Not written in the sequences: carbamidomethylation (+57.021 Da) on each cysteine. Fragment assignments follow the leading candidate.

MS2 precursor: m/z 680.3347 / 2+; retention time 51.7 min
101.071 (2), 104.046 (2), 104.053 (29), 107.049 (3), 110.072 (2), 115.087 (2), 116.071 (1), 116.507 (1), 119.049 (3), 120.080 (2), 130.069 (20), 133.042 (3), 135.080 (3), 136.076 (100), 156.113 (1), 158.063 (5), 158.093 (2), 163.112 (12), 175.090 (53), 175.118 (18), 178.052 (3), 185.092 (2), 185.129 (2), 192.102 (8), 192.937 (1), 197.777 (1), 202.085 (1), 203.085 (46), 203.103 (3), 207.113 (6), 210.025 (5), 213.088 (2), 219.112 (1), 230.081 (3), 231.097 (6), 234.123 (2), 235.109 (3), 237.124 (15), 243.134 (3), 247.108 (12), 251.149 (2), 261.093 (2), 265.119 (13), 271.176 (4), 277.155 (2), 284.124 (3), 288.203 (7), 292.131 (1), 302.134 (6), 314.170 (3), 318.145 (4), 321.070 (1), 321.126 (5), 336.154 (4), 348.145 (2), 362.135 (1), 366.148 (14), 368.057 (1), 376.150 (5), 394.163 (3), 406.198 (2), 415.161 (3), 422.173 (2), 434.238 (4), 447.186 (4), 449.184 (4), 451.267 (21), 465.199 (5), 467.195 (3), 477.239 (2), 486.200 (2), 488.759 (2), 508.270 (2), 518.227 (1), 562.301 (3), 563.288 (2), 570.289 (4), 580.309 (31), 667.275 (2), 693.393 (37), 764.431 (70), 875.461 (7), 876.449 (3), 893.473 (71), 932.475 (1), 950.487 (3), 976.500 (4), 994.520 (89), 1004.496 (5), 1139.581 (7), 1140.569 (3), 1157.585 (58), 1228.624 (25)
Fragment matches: 104.053 is Imm-M | 136.076 is Imm-Y | 158.093 is y1-NH3 | 175.090 is a2 | 175.118 is y1 | 185.129 is internal AI | 203.085 is b2 | 203.103 is internal TE-CO | 207.113 is internal AY-CO | 213.088 is internal TE-H2O | 231.097 is internal TE | 235.109 is internal AY | 237.124 is internal YT-CO | 243.134 is internal IE | 247.108 is internal YT-H2O | 265.119 is internal YT | 271.176 is y2-NH3 | 277.155 is internal YL | 284.124 is internal TEA-H2O | 288.203 is y2 | 302.134 is internal TEA | 314.170 is internal EAI | 318.145 is internal AYT-H2O | 336.154 is internal AYT | 366.148 is b3 | 376.150 is internal YTE-H2O | 394.163 is internal YTE | 406.198 is internal IEY | 434.238 is y3-NH3 | 449.184 is b4-H2O | 451.267 is y3 | 465.199 is internal AYTE | 467.195 is b4 | 488.759 is y8-H2O^2+ | 562.301 is y4-H2O | 563.288 is y4-NH3 | 570.289 is y9-H2O^2+ | 580.309 is y4 | 667.275 is b6 | 693.393 is y5 | 764.431 is y6 | 875.461 is y7-H2O | 876.449 is y7-NH3 | 893.473 is y7 | 994.520 is y8 | 1139.581 is y9-H2O | 1157.585 is y9 | 1228.624 is y10
Peptide candidates:
* MAYTEAIEYLR - 99%
Elemental formula: C61H94N14O19S
Monoisotopic mass: 1358.6540 Da
Intensity explained: 85%
Backbone bonds with an ion: 10 of 10
Order not shown by the fragments: none

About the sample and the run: The proteins underwent trypsin digestion. Spectra from Q Exactive, fragmentation method HCD.